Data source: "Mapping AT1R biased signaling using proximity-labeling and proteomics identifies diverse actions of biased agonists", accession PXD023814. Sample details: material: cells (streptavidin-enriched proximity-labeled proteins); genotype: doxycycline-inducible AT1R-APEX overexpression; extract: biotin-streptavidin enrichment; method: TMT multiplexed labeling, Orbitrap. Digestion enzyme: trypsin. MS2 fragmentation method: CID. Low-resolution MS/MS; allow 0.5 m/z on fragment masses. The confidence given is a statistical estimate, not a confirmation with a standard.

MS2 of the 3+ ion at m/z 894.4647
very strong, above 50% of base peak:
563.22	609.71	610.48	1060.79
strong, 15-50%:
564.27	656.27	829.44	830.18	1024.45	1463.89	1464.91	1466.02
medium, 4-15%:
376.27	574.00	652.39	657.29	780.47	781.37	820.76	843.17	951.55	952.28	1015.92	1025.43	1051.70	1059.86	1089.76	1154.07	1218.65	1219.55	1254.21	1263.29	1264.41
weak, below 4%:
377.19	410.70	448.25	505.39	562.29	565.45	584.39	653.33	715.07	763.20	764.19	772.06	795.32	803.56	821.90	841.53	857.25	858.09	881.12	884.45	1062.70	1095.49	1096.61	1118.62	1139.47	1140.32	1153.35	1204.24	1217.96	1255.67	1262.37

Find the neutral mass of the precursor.
Computed: 2680.372 Da. Method: (m/z − 1.00728) × 3.

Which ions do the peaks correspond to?
y1 376.27
b2 448.25
y2 505.39
b3 563.22
b3 iso1 564.27
b8 2+ 609.71
y3 652.39
y3 iso1 653.33
b10 2+ 715.07
b11 2+ 772.06
y4 780.47
y4 iso1 781.37
b12 2+ 829.44
b14 2+ 951.55
b15 2+ 1015.92
y6 1024.45
y6 iso1 1025.43
y15 2+ 1059.86
b8 1218.65
b8 iso1 1219.55
y10 1463.89

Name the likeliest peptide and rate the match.
(+229.16)-FADTRPWDPLNDMIQFEK(+229.16)
Probability: 0.99

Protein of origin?
Oxysterol-binding protein-related protein 8 (OSBPL8, Q9BZF1), residues 745 to 762.

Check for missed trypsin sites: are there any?
None.

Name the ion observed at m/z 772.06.
Ion: b11 2+. m/z: 772.06. Corresponds to the first 11 residues (FADTRPWDPLN), charge 2+.

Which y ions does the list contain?
y1, y2, y3, y4, y6, y10 and y15.